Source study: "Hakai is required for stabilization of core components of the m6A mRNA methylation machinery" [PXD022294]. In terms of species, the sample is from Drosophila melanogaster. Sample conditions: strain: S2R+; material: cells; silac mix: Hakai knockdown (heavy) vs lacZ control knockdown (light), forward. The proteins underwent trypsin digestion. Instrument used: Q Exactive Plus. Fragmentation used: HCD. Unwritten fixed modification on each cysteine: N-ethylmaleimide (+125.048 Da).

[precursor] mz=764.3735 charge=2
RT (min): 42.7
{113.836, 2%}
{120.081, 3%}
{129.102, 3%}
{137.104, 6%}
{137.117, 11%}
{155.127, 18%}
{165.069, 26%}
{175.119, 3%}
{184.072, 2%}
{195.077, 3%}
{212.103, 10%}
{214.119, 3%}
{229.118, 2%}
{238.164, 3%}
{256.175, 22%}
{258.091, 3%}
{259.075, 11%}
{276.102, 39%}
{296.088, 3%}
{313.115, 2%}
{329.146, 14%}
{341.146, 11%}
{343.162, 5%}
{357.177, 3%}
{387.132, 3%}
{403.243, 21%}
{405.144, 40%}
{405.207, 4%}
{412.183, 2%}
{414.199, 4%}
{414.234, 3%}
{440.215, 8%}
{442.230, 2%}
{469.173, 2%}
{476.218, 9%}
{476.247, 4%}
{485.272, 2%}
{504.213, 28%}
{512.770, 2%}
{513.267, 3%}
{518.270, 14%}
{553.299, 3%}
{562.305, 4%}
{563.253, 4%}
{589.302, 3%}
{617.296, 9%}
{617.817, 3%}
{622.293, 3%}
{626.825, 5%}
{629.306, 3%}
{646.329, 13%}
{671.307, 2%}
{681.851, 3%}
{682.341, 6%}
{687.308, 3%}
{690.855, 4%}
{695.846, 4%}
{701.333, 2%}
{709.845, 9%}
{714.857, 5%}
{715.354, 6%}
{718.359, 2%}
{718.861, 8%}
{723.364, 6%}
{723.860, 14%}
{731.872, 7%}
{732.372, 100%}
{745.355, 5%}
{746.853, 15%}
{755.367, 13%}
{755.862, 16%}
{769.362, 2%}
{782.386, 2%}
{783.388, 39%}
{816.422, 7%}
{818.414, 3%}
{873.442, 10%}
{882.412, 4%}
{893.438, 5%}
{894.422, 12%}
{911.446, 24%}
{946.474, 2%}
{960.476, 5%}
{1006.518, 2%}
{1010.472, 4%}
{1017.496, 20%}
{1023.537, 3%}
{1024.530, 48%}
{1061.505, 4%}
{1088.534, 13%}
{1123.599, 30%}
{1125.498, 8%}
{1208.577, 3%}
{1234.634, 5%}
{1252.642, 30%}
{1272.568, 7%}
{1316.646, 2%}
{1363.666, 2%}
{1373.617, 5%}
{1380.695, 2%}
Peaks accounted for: 155.127 = y(1) | 256.175 = y(2) | 403.243 = y(3) | 518.270 = y(4) | 646.329 = y(5) | 783.388 = y(6) | 911.446 = y(7) | 1024.530 = y(8) | 512.770 = y(8)^2+ | 1123.599 = y(9) | 562.305 = y(9)^2+ | 1252.642 = y(10) | 626.825 = y(10)^2+ | 1380.695 = y(11) | 690.855 = y(11)^2+ | 276.102 = b(2) | 405.144 = b(3) | 504.213 = b(4) | 617.296 = b(5) | 745.355 = b(6) | 882.412 = b(7) | 1010.472 = b(8) | 1125.498 = b(9) | 563.253 = b(9)^2+ | 1272.568 = b(10) | 1373.617 = b(11) | 687.308 = b(11)^2+ | 137.117 = y(1)-H2O | 238.164 = y(2)-H2O | 629.306 = y(5)-NH3 | 893.438 = y(7)-H2O | 894.422 = y(7)-NH3 | 1006.518 = y(8)-H2O | 553.299 = y(9)-H2O^2+ | 1234.634 = y(10)-H2O | 617.817 = y(10)-H2O^2+ | 1363.666 = y(11)-NH3 | 681.851 = y(11)-H2O^2+ | 682.341 = y(11)-NH3^2+ | 212.103 = b(2)-CH4SO | 258.091 = b(2)-H2O | 259.075 = b(2)-NH3 | 341.146 = b(3)-CH4SO | 387.132 = b(3)-H2O | 440.215 = b(4)-CH4SO | 818.414 = b(7)-CH4SO | 946.474 = b(8)-CH4SO | 1061.505 = b(9)-CH4SO | 1208.577 = b(10)-CH4SO | 476.218 = a(4) | 589.302 = a(5) | 732.372 = precursor-CH4SO^2+ | 755.367 = precursor-H2O^2+ | 755.862 = precursor-NH3^2+ | 229.118 = int EV | 357.177 = int QEV | 120.081 = F immonium
Assignment: M[Oxidation]QEVLQHQDFTK[Label:13C(6)15N(2)], high
Mods: oxidation on M1 and a heavy SILAC label on K12 | Formula: C59[13C]6H102N16[15N]2O22S | Calculated mass: 1526.7279 Da | Bonds covered: 11 of 11 | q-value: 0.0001 | Protein: AT21416p (Past1, Q8T8W3) | Position in protein: 362-373 | Organism: Drosophila melanogaster